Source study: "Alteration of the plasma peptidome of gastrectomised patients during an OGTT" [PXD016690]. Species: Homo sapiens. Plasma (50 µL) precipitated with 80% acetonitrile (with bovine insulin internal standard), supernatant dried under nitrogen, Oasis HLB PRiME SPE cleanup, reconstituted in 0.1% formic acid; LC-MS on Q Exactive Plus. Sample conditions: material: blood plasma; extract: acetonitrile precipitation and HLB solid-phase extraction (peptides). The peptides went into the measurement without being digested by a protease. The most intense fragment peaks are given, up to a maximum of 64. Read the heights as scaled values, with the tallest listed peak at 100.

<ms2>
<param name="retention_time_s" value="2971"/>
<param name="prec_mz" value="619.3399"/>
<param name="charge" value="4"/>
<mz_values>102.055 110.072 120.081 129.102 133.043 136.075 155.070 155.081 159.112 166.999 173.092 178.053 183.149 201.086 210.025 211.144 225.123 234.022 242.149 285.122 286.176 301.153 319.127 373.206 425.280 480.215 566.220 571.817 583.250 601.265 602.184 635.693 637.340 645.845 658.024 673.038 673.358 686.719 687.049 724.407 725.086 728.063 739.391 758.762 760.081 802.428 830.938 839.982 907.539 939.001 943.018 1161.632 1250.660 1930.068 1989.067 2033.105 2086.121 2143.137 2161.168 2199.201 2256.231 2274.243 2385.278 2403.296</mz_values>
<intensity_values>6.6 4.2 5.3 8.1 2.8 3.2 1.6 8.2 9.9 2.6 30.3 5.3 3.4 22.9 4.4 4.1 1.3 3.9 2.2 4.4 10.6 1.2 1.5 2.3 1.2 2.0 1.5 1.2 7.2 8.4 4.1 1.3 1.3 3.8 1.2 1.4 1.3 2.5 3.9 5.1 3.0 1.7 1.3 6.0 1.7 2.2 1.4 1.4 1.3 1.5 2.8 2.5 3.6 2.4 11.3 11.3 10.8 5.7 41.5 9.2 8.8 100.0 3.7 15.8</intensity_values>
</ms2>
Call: AELQEGARQKLHELQEKLSPLG
Confidence: 85%
Alternatives: AELQEGARQKLHELQEKLSLPG (prob. 5%)
Mods: none
Formula: C107H180N32O35
Theoretical neutral mass: 2473.3289 Da
Explained intensity: 64%
Backbone bonds with an ion: 8 of 21
Source protein: Apolipoprotein A-I (APOA1, P02647)
Taxon: Homo sapiens
Observed mass: 2473.330 Da
Peak annotations for the leading candidate:
m/z 102.06: Imm-E
m/z 110.07: Imm-H
m/z 173.09: a2
m/z 183.15: PL-28 internal
m/z 201.09: b2
m/z 211.14: PL internal
m/z 242.15: LQ internal
m/z 286.18: y3
m/z 373.21: y4
m/z 758.76: y20^3
m/z 802.43: b14^2
m/z 1250.66: y11
m/z 2033.11: y18
m/z 2143.14: y19-18
m/z 2161.17: y19
m/z 2256.23: y20-18
m/z 2274.24: y20
m/z 2385.28: y21-18
m/z 2403.30: y21